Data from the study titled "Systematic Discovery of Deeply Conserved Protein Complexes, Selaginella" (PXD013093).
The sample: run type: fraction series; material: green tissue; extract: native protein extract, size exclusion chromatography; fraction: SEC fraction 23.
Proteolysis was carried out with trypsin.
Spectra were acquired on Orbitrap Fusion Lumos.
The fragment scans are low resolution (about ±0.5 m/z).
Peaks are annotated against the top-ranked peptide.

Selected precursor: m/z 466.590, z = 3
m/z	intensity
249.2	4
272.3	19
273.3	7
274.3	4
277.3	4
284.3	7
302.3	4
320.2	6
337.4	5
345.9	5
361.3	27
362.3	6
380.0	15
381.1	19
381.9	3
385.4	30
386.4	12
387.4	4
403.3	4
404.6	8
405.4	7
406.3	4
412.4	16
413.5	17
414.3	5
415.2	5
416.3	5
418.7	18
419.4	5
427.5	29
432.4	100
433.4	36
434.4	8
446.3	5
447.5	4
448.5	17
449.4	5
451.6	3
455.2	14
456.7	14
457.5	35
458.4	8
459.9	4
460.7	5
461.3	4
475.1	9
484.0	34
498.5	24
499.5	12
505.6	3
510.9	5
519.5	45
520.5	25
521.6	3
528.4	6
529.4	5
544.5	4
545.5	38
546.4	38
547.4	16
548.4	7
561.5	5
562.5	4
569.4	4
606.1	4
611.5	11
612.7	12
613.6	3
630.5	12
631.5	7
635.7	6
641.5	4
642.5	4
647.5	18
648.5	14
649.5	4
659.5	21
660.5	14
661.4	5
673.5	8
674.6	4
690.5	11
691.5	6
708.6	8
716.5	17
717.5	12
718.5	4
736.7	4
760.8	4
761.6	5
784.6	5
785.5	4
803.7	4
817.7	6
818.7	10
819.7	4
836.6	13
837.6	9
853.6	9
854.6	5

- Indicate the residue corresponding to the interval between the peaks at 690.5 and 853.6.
  Subtraction gives 163.1, which matches the residue mass of tyrosine (Y) (163.1).

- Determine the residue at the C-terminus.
  The residue is arginine (R).

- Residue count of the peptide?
  It has 11 residues.

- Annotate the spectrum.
  m/z 361.3: y3
m/z 545.5: y5
m/z 708.6: y6
m/z 561.5: b4
m/z 690.5: b5
m/z 853.6: b6
m/z 427.5: b6^2
m/z 519.5: b8^2
m/z 612.7: b10^2
m/z 432.4: y4 or b3
m/z 484.0: y8^2 or b7^2
m/z 362.3: y3 iso1
m/z 691.5: b5 iso1
m/z 854.6: b6 iso1

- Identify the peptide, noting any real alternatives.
  * KRFEEYLASVR (99%)

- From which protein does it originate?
  long-chain-alcohol oxidase (SELMODRAFT_116855, D8SH84), residues 564 to 574; number of other genes with the same peptide: 2.